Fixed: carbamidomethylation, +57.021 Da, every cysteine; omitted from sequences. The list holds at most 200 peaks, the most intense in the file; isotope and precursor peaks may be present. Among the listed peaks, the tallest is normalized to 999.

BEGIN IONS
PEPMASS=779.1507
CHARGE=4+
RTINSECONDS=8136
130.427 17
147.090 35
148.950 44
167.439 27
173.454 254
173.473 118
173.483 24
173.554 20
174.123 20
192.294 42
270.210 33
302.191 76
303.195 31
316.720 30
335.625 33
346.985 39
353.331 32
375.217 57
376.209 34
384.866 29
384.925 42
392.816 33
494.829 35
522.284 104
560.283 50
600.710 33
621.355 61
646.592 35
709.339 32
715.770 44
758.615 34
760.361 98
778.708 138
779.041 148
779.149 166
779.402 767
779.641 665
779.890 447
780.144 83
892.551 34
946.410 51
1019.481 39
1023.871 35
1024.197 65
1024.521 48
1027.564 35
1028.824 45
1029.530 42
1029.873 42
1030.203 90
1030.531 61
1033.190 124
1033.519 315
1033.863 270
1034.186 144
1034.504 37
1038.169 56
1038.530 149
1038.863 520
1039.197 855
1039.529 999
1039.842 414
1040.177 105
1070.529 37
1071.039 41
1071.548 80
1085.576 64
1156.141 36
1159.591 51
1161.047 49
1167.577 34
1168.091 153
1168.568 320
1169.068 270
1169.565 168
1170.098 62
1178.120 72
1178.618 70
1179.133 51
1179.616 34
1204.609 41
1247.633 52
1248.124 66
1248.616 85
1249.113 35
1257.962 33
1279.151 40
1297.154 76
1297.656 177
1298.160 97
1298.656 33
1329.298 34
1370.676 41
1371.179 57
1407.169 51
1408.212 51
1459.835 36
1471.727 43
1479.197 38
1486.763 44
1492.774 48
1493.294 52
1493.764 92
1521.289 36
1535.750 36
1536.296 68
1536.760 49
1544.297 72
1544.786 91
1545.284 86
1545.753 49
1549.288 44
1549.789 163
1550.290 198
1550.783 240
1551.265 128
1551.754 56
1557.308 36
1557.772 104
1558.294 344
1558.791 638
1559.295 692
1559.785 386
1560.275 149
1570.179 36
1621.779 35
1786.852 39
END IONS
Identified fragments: 375.217 [z_3 +MLK], 522.284 [z_4 +F], 621.355 [z_5 +V], 1178.120 [z_23^2], 302.191 [c_2 +QR], 560.283 [c_4 +EE], 760.361 [c_6 +AE], 946.410 [c_8 +EG], 1070.529 [c_20^2], 1247.633 [c_24^2], 1297.154 [c_25^2 +V], 1370.676 [c_26^2 +F], 1492.774 [c_28^2 +ML], 779.149 [p^4], 1038.530 [p^3], 303.195 [c_2+i], 1038.863 [p^3+i], 1039.197 [p^3+2i], 1039.529 [p^3+3i], 1071.039 [c_20^2+i], 1071.548 [c_20^2+2i], 1178.618 [z_23^2+i], 1248.124 [c_24^2+i], 1248.616 [c_24^2+2i], 1249.113 [c_24^2+3i], 1297.656 [c_25^2+i], 1298.160 [c_25^2+2i], 1298.656 [c_25^2+3i], 1371.179 [c_26^2+i]
Potential peptides: {"QREEAEEGRPEVPGASSTLVAPVSVFMLK": 0.90}
PTMs: none
Molecular formula: C135H221N37O45S
Calculated monoisotopic mass: 3112.5863 Da
Backbone bonds with an ion: 9 of 28
Organism: Mus musculus

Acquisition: Source organism: Mus musculus. Sample conditions: run type: fraction series; strain: C57BL/6; material: hippocampus; extract: synaptosome fraction; treatment: DSSO cross-linking; fraction: SCX fraction 17. The proteins had been digested by trypsin. Note that the data were acquired on LTQ Orbitrap Elite with ETD fragmentation.